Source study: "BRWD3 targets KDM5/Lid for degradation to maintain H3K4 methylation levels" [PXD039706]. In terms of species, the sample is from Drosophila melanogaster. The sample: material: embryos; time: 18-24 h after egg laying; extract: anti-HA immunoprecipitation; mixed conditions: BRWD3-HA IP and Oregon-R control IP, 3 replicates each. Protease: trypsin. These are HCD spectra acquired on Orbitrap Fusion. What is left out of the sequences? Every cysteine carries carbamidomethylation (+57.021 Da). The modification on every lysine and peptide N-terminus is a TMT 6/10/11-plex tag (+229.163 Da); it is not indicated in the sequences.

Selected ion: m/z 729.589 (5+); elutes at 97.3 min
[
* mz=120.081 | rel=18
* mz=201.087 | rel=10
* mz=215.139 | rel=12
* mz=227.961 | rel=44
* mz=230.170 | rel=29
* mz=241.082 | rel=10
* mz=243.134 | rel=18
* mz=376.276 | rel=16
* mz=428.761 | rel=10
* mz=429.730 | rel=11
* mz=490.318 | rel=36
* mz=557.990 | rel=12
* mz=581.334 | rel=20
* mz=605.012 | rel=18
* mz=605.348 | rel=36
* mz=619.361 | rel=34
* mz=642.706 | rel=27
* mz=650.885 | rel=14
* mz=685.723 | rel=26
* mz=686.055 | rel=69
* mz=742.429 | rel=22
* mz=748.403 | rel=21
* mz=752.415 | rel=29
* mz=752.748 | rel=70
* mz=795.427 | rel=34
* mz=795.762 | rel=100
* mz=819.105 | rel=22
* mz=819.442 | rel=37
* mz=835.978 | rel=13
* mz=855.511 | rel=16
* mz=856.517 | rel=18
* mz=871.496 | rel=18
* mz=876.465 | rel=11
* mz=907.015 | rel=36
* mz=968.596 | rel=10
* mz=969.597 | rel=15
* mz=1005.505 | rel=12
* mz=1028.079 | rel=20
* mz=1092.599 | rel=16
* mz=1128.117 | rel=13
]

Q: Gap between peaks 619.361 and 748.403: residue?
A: The separation is 129.042, consistent with glutamate (E) at residue mass 129.043.

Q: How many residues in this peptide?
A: 26 residues.

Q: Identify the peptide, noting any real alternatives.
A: RLEAEKDELQAALEEAEAALEQEENK (prob. 99%)

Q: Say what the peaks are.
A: 376.276 (y1); 490.318 (y2); 619.361 (y3); 748.403 (y4); 876.465 (y5); 1005.505 (y6); 650.885 (b7^2); 835.978 (b10^2); 871.496 (b11^2); 581.334 (b11^3); 907.015 (b12^2); 605.012 (b12^3); 642.706 (b13^3); 1028.079 (b14^2); 685.723 (b14^3); 1092.599 (b15^2); 1128.117 (b16^2); 752.415 (b16^3); 795.427 (b17^3); 819.105 (b18^3); 429.730 (y5-18^2); 201.087 (internal-EA); 215.139 (internal-LE-28); 243.134 (internal-LE); 230.170 (intact tag); 605.348 (b12^3 13C); 752.748 (b16^3 13C); 819.442 (b18^3 13C)

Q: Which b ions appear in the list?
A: b7, b10, b11, b12, b13, b14, b15, b16, b17 and b18.

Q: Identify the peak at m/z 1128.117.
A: That peak, m/z 1128.117, is b16^2: the first 16 residues (RLEAEKDELQAALEEA), charge 2+.